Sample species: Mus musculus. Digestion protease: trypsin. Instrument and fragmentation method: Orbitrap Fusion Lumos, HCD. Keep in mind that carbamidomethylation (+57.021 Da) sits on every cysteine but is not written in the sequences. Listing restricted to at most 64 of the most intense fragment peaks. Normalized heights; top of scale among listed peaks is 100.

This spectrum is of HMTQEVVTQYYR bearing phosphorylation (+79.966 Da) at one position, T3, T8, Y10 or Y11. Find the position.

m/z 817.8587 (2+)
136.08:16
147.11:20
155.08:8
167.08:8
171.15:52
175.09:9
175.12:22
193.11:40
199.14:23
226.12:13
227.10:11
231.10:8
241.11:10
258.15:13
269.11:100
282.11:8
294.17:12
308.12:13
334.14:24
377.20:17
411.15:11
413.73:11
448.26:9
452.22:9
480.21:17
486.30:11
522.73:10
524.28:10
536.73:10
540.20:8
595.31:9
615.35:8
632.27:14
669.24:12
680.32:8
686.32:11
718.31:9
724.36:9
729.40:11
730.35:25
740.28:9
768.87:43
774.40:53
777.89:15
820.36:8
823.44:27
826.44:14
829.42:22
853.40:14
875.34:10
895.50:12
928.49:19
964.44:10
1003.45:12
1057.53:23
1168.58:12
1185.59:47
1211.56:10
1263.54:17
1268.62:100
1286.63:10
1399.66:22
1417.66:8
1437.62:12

A fit to y5+ at 730.35, y8+ at 1057.53 and y9+ at 1185.59 is obtained with T3 and not with T8. Ion evidence (y5+ at 730.35, y8+ at 1057.53 and y9+ at 1185.59) fits T3, not Y10. The site that agrees with y5+ at 730.35, y8+ at 1057.53 and y9+ at 1185.59 is T3 and not Y11. The modification sits at T3, so the peptide is HMT[+79.9663]QEVVTQYYR.

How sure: firm
Annotation: 136.08 (Y immonium); 175.12 (y1+); 241.11 (a2+); 269.11 (b2+); 730.35 (y5+); 768.87 (parent-H3PO4++); 829.42 (y6+); 928.49 (y7+); 1057.53 (y8+); 1185.59 (y9+); 1268.62 (y10-H3PO4+); 1399.66 (y11-H3PO4+)